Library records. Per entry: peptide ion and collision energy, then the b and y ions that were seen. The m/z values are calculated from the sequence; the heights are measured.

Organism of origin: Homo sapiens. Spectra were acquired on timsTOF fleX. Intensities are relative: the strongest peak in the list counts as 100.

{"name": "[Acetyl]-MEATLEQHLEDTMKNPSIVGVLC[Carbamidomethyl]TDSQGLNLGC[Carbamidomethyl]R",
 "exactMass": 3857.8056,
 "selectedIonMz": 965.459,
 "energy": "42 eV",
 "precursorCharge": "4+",
 "mz": [789.404, 825.390, 917.462, 1004.494, 1055.993, 1105.527, 1119.521, 1134.038, 1183.572, 1320.129, 1382.657],
 "y": [29, 84, 13, 84, 84, 71, 90, 100, 64, 29, 13],
 "assignment": ["y7", "y15^2", "y8", "y9", "b18^2", "b19^2", "y10", "b20^2", "b21^2", "b23^2", "y25^2"]}

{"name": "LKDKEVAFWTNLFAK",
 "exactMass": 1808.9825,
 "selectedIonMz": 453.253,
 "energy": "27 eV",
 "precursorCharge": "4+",
 "mz": [713.419, 784.456, 879.472, 931.525, 1117.604],
 "y": [85, 21, 71, 21, 100],
 "assignment": ["b6", "b7", "y7", "b8", "b9"]}

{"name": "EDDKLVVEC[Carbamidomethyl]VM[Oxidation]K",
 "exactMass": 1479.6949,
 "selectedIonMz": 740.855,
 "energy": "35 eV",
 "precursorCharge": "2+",
 "mz": [682.290, 781.358, 799.420, 880.427, 928.462, 993.511, 1088.493, 1121.606, 1187.561],
 "y": [93, 12, 38, 54, 21, 100, 29, 54, 25],
 "assignment": ["y5", "y6", "b7", "y7", "b8", "y8", "b9", "y9", "b10"]}

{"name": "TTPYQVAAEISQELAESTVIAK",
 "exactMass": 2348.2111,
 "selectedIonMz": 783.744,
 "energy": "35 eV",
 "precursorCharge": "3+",
 "mz": [818.462, 931.546, 944.007, 961.463, 1060.589, 1074.065, 1074.547],
 "y": [16, 20, 95, 16, 41, 98, 100],
 "assignment": ["y8", "y9", "y18^2", "b9", "y10", "y20^2", "b10"]}

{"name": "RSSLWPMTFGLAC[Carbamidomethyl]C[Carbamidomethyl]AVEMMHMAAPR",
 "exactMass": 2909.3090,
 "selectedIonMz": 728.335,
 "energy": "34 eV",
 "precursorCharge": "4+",
 "mz": [754.363, 858.429, 874.382, 902.893, 944.426, 959.477, 976.427, 1026.951],
 "y": [64, 88, 66, 100, 42, 76, 97, 95],
 "assignment": ["b13^2", "b7", "y15^2", "y16^2", "y8", "b8", "y17^2", "y18^2"]}

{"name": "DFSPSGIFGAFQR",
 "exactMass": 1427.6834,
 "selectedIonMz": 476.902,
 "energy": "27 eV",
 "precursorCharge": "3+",
 "mz": [838.457, 895.478, 979.452, 982.510, 1079.563],
 "y": [88, 38, 88, 100, 77],
 "assignment": ["y7", "y8", "b10", "y9", "y10"]}

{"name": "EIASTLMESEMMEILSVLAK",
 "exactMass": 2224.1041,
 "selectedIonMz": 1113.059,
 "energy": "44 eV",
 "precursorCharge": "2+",
 "mz": [743.503, 872.545, 875.418, 962.450, 1003.586, 1091.493, 1134.626, 1263.669],
 "y": [60, 69, 77, 20, 55, 69, 45, 100],
 "assignment": ["y7", "y8", "b8", "b9", "y9", "b10", "y10", "y11"]}

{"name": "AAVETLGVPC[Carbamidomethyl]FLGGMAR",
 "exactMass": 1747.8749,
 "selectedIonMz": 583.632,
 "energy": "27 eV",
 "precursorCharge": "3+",
 "mz": [554.276, 911.423, 998.498, 1008.475],
 "y": [24, 52, 100, 63],
 "assignment": ["y10^2", "y8", "b10", "y9"]}

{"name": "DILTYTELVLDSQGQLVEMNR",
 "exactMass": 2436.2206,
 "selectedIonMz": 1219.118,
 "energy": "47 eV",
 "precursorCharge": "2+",
 "mz": [836.404, 889.456, 946.477, 949.488, 1048.556, 1074.536, 1161.568, 1161.640, 1276.595, 1276.667],
 "y": [22, 87, 41, 16, 68, 16, 95, 63, 59, 100],
 "assignment": ["b7", "y7", "y8", "b8", "b9", "y9", "y10", "b10", "y11", "b11"]}

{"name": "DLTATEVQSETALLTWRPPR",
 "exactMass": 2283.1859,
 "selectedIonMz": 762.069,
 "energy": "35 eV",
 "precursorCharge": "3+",
 "mz": [777.923, 891.979, 942.502, 945.452, 978.021, 1028.545],
 "y": [25, 17, 38, 14, 100, 56],
 "assignment": ["y13^2", "y15^2", "y16^2", "b9", "y17^2", "y18^2"]}

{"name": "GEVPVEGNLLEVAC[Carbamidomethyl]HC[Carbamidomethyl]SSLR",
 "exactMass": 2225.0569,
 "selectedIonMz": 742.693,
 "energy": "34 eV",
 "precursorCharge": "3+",
 "mz": [808.388, 872.909, 919.387, 922.443, 970.969, 990.424, 1020.504, 1089.493, 1218.535],
 "y": [20, 22, 12, 17, 100, 8, 13, 11, 21],
 "assignment": ["y14^2", "y15^2", "y7", "y16^2", "y17^2", "y8", "y18^2", "y9", "y10"]}

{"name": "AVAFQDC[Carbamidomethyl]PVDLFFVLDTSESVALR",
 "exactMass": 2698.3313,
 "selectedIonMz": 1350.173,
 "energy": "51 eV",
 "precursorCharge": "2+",
 "mz": [862.463, 977.490, 988.456, 1090.574, 1103.483, 1189.642, 1336.711, 1483.779],
 "y": [19, 84, 33, 100, 72, 13, 79, 37],
 "assignment": ["y8", "y9", "b9", "y10", "b10", "y11", "y12", "y13"]}